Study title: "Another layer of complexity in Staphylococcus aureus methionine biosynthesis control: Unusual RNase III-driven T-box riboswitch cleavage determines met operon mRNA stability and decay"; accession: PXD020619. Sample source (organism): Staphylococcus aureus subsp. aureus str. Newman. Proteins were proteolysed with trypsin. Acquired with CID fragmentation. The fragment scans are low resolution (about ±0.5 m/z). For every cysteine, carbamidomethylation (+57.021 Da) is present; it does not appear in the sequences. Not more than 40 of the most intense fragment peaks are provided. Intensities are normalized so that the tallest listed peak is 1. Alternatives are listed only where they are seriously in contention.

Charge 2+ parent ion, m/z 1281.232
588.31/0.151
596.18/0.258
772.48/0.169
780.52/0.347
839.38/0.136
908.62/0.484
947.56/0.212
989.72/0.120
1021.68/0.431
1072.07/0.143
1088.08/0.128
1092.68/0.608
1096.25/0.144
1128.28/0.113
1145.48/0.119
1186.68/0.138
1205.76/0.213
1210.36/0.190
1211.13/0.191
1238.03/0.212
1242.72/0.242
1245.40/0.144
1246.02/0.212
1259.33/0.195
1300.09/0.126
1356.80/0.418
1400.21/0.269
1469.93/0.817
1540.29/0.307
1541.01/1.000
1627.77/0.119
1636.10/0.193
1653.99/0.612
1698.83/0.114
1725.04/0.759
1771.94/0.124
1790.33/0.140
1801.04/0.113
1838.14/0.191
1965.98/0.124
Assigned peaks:
588.31: y6
772.48: y8
1242.72: y12
1356.80: y13
1469.93: y14
1541.01: y15
1653.99: y16
1725.04: y17
1838.14: y18
908.62: b8
1021.68: b9
1092.68: b10
1205.76: b11
1096.25: y21-18(2+)
780.52: b14-18(2+)
Possible identities:
1. [+26.0157]-KVVQDQIALAINEEVLALEAAGIK: likely, 80%
2. something else: long shot, 20%
Measured neutral mass: 2560.449 Da